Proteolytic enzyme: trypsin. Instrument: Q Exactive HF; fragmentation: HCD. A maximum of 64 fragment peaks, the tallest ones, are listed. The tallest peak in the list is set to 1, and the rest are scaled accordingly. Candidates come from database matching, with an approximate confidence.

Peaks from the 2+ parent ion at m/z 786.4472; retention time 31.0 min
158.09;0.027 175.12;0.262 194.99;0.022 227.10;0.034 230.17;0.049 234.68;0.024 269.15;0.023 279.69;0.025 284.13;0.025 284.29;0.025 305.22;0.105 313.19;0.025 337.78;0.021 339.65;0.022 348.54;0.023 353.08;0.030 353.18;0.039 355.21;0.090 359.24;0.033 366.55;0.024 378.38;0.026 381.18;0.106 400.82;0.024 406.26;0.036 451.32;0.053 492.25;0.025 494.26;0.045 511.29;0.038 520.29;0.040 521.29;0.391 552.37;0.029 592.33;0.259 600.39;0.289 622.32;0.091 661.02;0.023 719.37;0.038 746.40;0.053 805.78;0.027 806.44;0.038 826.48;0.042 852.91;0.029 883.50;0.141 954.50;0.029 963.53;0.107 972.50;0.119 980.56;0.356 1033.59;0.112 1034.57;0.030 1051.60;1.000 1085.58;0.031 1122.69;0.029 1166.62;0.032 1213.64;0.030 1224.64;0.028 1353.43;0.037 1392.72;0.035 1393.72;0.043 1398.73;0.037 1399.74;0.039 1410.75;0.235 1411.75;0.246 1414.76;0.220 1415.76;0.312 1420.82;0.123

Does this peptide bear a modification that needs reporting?
Yes, the peptide carries a TMTpro tag on the N-terminus.

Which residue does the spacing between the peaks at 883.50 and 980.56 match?
That is a gap of 97.06, so it matches proline (P) (residue mass 97.05).

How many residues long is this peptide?
12 amino acid residues.

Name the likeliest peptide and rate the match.
[+304.2071]-TDAPGPELQALR (prob. 0.99)

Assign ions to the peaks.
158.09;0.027 [y1-17] 175.12;0.262 [y1] 194.99;0.022 [?] 227.10;0.034 [int(PE)] 230.17;0.049 [?] 234.68;0.024 [?] 269.15;0.023 [?] 279.69;0.025 [?] 284.13;0.025 [int(DAP)] 284.29;0.025 [?] 305.22;0.105 [intact tag] 313.19;0.025 [int(LQA)] 337.78;0.021 [?] 339.65;0.022 [?] 348.54;0.023 [?] 353.08;0.030 [?] 353.18;0.039 [?] 355.21;0.090 [?] 359.24;0.033 [y3] 366.55;0.024 [?] 378.38;0.026 [?] 381.18;0.106 [int(PGPE)] 400.82;0.024 [?] 406.26;0.036 [b1] 451.32;0.053 [?] 492.25;0.025 [?] 494.26;0.045 [int(PGPEL)] 511.29;0.038 [?] 520.29;0.040 [?] 521.29;0.391 [b2] 552.37;0.029 [?] 592.33;0.259 [b3] 600.39;0.289 [y5] 622.32;0.091 [int(PGPELQ)] 661.02;0.023 [?] 719.37;0.038 [?] 746.40;0.053 [b5] 805.78;0.027 [?] 806.44;0.038 [?] 826.48;0.042 [y7] 852.91;0.029 [?] 883.50;0.141 [y8] 954.50;0.029 [b7-18] 963.53;0.107 [y9-17] 972.50;0.119 [b7] 980.56;0.356 [y9] 1033.59;0.112 [y10-18] 1034.57;0.030 [y10-17] 1051.60;1.000 [y10] 1085.58;0.031 [b8] 1122.69;0.029 [?] 1166.62;0.032 [y11] 1213.64;0.030 [b9] 1224.64;0.028 [?] 1353.43;0.037 [?] 1392.72;0.035 [?] 1393.72;0.043 [?] 1398.73;0.037 [?] 1399.74;0.039 [?] 1410.75;0.235 [?] 1411.75;0.246 [?] 1414.76;0.220 [?] 1415.76;0.312 [?] 1420.82;0.123 [?]